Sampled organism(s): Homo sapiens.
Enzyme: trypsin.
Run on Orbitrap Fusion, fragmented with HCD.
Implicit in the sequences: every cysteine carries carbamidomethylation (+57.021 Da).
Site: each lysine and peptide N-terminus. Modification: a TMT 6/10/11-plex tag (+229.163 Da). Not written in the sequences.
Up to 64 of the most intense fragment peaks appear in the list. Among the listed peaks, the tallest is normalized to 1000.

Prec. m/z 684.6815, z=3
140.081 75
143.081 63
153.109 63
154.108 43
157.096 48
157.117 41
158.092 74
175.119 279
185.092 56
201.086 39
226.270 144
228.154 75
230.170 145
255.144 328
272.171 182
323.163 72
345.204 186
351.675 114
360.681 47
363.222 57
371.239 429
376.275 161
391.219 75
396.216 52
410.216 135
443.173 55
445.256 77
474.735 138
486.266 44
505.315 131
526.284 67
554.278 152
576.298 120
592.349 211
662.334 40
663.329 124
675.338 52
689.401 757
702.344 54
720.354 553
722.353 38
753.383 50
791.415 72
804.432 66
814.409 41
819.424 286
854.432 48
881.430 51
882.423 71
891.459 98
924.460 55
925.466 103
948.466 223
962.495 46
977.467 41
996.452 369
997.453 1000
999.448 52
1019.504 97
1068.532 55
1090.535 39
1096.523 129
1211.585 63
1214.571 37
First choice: SQMSGVEAAASDPSEK, probability 0.99
Modified residues: only the fixed ones
Calculated mass: 2051.0247 Da
Precursor error: -1.0 ppm
Bond coverage: 14 of 15
Source protein: FK506-binding protein 15 (FKBP15, Q5T1M5)
Position in protein: 871-886
Species: Homo sapiens
Precursor neutral mass: 2051.023 Da
Residues the ladder does not order: S1-Q2
Fragment ions:
* 376.275 = y1 +K
* 505.315 = y2 +E
* 592.349 = y3 +S
* 689.401 = y4 +P
* 345.204 = y4²⁺
* 804.432 = y5 +D
* 891.459 = y6 +S
* 962.495 = y7 +A
* 445.256 = b2 +SQ
* 576.298 = b3 +M
* 663.329 = b4 +S
* 720.354 = b5 +G
* 819.424 = b6 +V
* 948.466 = b7 +E
* 1019.504 = b8 +A
* 1090.535 = b9 +A
* 702.344 = b5-H2O
* 230.170 = tag ion